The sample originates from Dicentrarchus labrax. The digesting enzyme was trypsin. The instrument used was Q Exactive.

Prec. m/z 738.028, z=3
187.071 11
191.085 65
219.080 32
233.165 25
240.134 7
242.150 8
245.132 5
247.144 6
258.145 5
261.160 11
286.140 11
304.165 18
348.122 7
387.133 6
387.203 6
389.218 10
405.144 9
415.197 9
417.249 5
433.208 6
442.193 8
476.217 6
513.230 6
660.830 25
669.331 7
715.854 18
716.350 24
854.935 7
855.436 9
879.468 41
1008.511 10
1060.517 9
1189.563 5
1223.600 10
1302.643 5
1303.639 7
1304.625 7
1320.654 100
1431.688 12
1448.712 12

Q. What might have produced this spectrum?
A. SMEGVFIQPSQEPLRHDEL (secure, 99%)

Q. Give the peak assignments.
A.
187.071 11 int(EG)
191.085 65 a2
219.080 32 b2
233.165 25 int(FI-CO)
240.134 7 ?
242.150 8 int(IQ)
245.132 5 ?
247.144 6 int(VF)
258.145 5 ?
261.160 11 int(FI)
286.140 11 int(EGV)
304.165 18 int(GVF)
348.122 7 b3
387.133 6 b4-H2O
387.203 6 ?
389.218 10 int(FIQ)
405.144 9 b4
415.197 9 ?
417.249 5 int(GVFI)
433.208 6 int(EGVF)
442.193 8 int(PSQE)
476.217 6 ?
513.230 6 y4
660.830 25 y11++
669.331 7 y5
715.854 18 y12-H2O++
716.350 24 y12-NH3++
854.935 7 y14++
855.436 9 y14++ isotope
879.468 41 y7
1008.511 10 y8
1060.517 9 ?
1189.563 5 ?
1223.600 10 y10
1302.643 5 y11-H2O
1303.639 7 y11-H2O isotope
1304.625 7 ?
1320.654 100 y11
1431.688 12 y12-NH3
1448.712 12 y12

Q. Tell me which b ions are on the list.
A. b2, b3 and b4.